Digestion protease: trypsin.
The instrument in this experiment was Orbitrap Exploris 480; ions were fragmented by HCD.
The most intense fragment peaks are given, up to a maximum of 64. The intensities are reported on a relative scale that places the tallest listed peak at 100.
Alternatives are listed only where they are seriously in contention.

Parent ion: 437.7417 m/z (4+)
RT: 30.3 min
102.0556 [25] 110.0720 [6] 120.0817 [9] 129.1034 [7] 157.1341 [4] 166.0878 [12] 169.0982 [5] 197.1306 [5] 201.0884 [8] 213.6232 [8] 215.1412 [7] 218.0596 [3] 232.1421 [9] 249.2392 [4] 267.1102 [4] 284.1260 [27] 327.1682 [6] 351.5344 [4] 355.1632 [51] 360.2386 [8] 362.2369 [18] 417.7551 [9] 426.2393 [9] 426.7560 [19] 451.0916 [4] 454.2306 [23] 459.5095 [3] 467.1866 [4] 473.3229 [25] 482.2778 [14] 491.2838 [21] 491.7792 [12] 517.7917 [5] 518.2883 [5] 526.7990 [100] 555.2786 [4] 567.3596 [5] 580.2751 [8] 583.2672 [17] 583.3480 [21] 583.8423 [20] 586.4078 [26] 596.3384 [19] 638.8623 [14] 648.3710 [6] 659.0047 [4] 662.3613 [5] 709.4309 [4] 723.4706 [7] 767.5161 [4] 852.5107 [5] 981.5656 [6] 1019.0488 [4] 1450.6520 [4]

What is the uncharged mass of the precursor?
Taking the proton mass 1.00728 off the m/z and then multiplying by 4 gives 1746.938 Da.

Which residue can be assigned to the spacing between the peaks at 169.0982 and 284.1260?
A residue mass of 115.0269, that of aspartate (D), matches the observed gap of 115.0278.

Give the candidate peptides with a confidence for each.
PADAVEIAEEHLLKGR
Est. probability: 99%
Alternatives: none

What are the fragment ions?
{"imm. E": 102.0556, "imm. H": 110.0720, "b2": 169.0982, "int. AE": 201.0884, "y2": 232.1421, "int. EH": 267.1102, "b3": 284.1260, "a4": 327.1682, "y9^3": 351.5344, "b4": 355.1632, "y3": 360.2386, "y6^2": 362.2369, "y7-18^2": 417.7551, "a5": 426.2393, "y7^2": 426.7560, "b5": 454.2306, "y4": 473.3229, "y8-18^2": 482.2778, "y8^2": 491.2838, "y9-18^2": 517.7917, "y9-17^2": 518.2883, "y9^2": 526.7990, "y10^2": 583.3480, "y5": 586.4078, "y11-18^2": 638.8623, "y6": 723.4706, "y7": 852.5107}

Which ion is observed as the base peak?
The annotation at m/z 526.7990 is y9^2, which stands for the last 9 residues (AEEHLLKGR), charge 2+.

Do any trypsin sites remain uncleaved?
missed=1; after K14.

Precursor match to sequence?
m/z (calc) = 437.7389; error = +6.4 ppm.